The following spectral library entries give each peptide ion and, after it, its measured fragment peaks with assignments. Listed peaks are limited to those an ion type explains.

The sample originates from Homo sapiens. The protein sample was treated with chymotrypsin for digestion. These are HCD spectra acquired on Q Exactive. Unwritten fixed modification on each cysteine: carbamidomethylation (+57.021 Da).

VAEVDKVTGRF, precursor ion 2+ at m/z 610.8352
```text
120.08 / 11 imm(F),
143.12 / 40 a2,
171.11 / 82 b2,
201.09 / 20 internal AE,
201.12 / 13 internal VT,
244.13 / 14 internal DK,
300.16 / 84 b3,
354.21 / 11 y6^2,
379.21 / 13 y3,
399.22 / 11 b4,
411.73 / 12 y7^2,
461.26 / 22 y8^2,
480.26 / 53 y4,
516.78 / 23 y9-18^2,
525.78 / 42 y9^2,
528.30 / 10 b10^2,
561.30 / 68 y10^2,
579.32 / 66 y5,
707.42 / 57 y6,
822.45 / 100 y7,
921.51 / 47 y8,
1050.56 / 35 y9,
1121.59 / 12 y10
```
Posterior probability: 0.99

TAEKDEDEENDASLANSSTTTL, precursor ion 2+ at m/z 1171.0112
```text
185.09 / 41 internal TT-18,
202.08 / 30 internal NS,
203.10 / 51 internal TT,
233.15 / 74 y2,
334.20 / 30 y3,
373.17 / 23 internal EKD,
435.25 / 22 y4,
545.26 / 30 b5,
674.30 / 41 b6,
708.77 / 29 b13-18^2,
723.35 / 34 y7,
789.33 / 74 b7,
794.39 / 41 y8,
901.37 / 23 b17-18^2,
910.37 / 50 b17^2,
918.37 / 48 b8,
1045.94 / 26 b20-18^2,
1047.41 / 58 b9,
1161.46 / 42 b10,
1276.48 / 82 b11,
1329.51 / 26 b12-18,
1347.52 / 100 b12,
1416.55 / 38 b13-18,
1434.55 / 69 b13,
1529.62 / 49 b14-18,
1547.63 / 99 b14,
1600.65 / 31 b15-18,
1618.67 / 99 b15,
1732.72 / 62 b16,
1819.74 / 30 b17
```
Posterior probability: 0.99

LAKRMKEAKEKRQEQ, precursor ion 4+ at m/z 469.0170
```text
130.05 / 10 y1-17,
147.08 / 16 y1,
157.13 / 15 a2,
185.13 / 9 b2,
344.69 / 5 y5^2,
464.52 / 14 prec-18^4,
464.76 / 32 prec-17^4,
465.01 / 27 prec-17^4 M+1,
508.78 / 12 y8^2,
563.65 / 42 y13^3,
573.30 / 8 y9^2,
576.33 / 19 b14^3,
587.32 / 100 y14^3,
671.35 / 4 y5-17,
817.42 / 5 y6
```
Posterior probability: 0.99